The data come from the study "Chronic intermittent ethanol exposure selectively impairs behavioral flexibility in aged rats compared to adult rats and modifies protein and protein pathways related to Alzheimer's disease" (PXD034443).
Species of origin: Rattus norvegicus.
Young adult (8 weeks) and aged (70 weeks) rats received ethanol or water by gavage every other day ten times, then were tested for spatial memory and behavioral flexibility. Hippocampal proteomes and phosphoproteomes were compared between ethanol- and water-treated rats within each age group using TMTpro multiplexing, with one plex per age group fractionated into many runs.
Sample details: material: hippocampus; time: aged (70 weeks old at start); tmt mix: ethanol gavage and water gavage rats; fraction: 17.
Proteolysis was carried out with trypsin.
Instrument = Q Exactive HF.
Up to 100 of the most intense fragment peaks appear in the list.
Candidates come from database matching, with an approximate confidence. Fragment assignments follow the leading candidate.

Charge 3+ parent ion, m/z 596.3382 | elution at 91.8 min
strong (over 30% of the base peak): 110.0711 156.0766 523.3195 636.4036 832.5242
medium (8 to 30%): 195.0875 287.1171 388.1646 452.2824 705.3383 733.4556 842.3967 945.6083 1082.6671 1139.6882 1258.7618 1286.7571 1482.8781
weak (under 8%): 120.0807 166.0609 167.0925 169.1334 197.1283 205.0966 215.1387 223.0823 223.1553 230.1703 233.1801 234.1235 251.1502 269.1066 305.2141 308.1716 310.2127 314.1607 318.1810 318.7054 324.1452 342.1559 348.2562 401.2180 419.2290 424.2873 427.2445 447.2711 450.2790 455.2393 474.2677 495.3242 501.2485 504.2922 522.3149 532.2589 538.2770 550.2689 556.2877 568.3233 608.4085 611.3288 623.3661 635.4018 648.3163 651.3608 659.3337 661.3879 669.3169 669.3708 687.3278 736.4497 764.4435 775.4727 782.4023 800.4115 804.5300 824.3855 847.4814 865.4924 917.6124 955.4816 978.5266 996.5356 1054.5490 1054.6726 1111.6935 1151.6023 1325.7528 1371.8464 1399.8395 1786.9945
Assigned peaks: 156.0766 (y1+ +H), 287.1171 (y2+ +M), 388.1646 (y3+ +T), 501.2485 (y4+ +I), 648.3163 (y5+ +F), 705.3383 (y6+ +G), 842.3967 (y7+ +H), 955.4816 (y8+ +L), 1054.5490 (y9+ +V), 1151.6023 (y10+ +P), 452.2824 (b1+ +[+304.2071]-F), 523.3195 (b2+ +A), 636.4036 (b3+ +L), 733.4556 (b4+ +P), 832.5242 (b5+ +V), 945.6083 (b6+ +L), 1082.6671 (b7+ +H), 1139.6882 (b8+ +G), 1286.7571 (b9+ +F), 1399.8395 (b10+ +I), 269.1066 (y2-H2O+), 687.3278 (y6-H2O+), 824.3855 (y7-H2O+), 1482.8781 (b11-H2O+), 424.2873 (a1+), 495.3242 (a2+), 608.4085 (a3+), 804.5300 (a5+), 917.6124 (a6+), 1054.6726 (a7+), 1111.6935 (a8+), 1258.7618 (a9+), 1371.8464 (a10+), 1786.9945 (parent+), 167.0925 (internal-HG-CO), 169.1334 (internal-PV-CO), 195.0875 (internal-HG), 197.1283 (internal-PV), 205.0966 (internal-GF), 215.1387 (internal-IT), 223.1553 (internal-LH-CO), 251.1502 (internal-LH), 308.1716 (internal-LHG), 310.2127 (internal-LPV), 318.1810 (internal-GFI), 342.1559 (internal-HGF), 419.2290 (internal-GFIT), 447.2711 (internal-PVLH), 455.2393 (internal-LHGF), 504.2922 (internal-PVLHG), 651.3608 (internal-PVLHGF), 110.0711 (imm(H)), 120.0807 (imm(F)), 305.2141 (tag ion)
Ranked matches:
  [+304.2071]-FALPVLHGFITMH - near certain
Chemical formula: C80[13C]7H132N18[15N]2O18S
Calculated mass: 1785.9925 Da
Precursor error: +0.2 ppm
Share of listed intensity explained: 90%
Protein's organism: Rattus norvegicus
Termini: one end was not made by the enzyme
Residues whose order the peaks leave open: none